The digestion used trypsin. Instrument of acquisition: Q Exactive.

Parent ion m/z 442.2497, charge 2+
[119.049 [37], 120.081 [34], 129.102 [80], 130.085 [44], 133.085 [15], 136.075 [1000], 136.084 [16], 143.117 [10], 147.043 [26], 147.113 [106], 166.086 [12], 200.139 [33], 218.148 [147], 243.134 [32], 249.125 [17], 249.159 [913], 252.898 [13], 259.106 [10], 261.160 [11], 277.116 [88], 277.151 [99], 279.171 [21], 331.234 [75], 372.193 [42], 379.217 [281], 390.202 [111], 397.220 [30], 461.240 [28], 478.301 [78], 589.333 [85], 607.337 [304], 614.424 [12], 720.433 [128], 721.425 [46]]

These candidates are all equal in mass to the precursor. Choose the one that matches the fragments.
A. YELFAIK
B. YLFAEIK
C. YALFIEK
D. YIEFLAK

YIEFLAK, option D. Count of matched b and y ions: 4 for A, 4 for B, 2 for C and 7 for D.

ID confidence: 0.99
Marked peaks: 147.113 -> y1 +K, 218.148 -> y2 +A, 331.234 -> y3 +L, 478.301 -> y4 +F, 607.337 -> y5 +E, 720.433 -> y6 +I, 277.151 -> b2 +YI, 129.102 -> y1-H2O, 130.085 -> y1-NH3, 200.139 -> y2-H2O, 589.333 -> y5-H2O, 249.159 -> a2, 243.134 -> internal-IE, 259.106 -> internal-EF-H2O, 261.160 -> internal-FL, 277.116 -> internal-EF, 372.193 -> internal-IEF-H2O, 390.202 -> internal-IEF, 461.240 -> internal-EFLA, 120.081 -> immonium F, 136.075 -> immonium Y